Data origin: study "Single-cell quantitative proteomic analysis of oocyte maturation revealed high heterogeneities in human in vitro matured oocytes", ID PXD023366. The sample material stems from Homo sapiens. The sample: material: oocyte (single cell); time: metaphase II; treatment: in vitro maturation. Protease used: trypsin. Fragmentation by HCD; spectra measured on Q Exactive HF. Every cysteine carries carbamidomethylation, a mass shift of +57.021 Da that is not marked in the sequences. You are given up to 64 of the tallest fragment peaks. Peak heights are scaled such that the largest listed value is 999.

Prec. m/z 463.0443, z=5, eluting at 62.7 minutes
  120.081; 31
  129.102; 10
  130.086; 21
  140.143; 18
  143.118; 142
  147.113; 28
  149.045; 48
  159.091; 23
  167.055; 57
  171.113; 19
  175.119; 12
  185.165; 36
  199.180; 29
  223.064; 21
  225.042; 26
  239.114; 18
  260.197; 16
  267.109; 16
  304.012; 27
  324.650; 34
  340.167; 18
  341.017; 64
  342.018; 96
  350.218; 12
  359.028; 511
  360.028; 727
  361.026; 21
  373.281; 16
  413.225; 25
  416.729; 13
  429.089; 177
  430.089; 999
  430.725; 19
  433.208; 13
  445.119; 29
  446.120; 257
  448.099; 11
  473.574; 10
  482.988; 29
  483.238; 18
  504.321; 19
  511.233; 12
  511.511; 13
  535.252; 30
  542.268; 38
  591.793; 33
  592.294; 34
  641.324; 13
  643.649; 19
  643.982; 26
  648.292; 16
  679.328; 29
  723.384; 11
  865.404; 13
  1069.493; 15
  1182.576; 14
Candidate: GIVLHELMHVLGFWHEHTR
ID confidence: good
Calculated monoisotopic mass: 2310.1844 Da
Precursor error: +0.3 ppm
Share of listed intensity explained: 14%
Bonds covered: 11 of 18
Protein match: Astacin-like metalloendopeptidase (ASTL, Q6HA08)
Measured neutral mass: 2310.185 Da
Order not shown by the fragments: G1-I2, V3-L4, H5-M8, G12-F13, H17-T18
Assignments: 120.081: imm F, 143.118: a2, 159.091: imm W, 171.113: b2, 175.119: y1, 340.167: y5++, 413.225: y3, 433.208: y6++, 473.574: y11+++, 535.252: y8++, 542.268: y4, 591.793: y9++, 592.294: y9++ isotope, 641.324: y10++, 643.649: y15+++, 643.982: y15+++ isotope, 679.328: y5, 865.404: y6, 1069.493: y8, 1182.576: y9